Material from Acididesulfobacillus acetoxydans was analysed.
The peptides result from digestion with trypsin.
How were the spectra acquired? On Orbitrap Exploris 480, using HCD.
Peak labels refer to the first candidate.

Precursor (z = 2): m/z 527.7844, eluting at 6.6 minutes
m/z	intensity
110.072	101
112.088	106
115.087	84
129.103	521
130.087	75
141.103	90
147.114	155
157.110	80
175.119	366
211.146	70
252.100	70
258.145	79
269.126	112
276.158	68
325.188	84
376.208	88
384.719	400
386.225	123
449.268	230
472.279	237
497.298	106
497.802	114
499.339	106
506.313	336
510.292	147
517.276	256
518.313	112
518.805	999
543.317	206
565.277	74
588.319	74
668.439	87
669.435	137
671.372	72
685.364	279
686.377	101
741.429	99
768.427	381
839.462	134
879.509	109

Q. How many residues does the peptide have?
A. 10 residues in total.

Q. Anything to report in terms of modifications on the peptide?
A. No reportable modification.

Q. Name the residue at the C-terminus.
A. The residue is lysine (K).

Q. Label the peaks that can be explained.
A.
  147.114 y1
  276.158 y2
  472.279 y4
  543.317 y5
  671.372 y6
  768.427 y7
  384.719 y7++
  839.462 y8
  129.103 y1-H2O
  130.087 y1-NH3
  258.145 y2-H2O
  376.208 y7-NH3++
  269.126 b3-H2O
  565.277 b6-H2O

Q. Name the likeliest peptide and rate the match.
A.
1. QSAPQAPVEK: 99%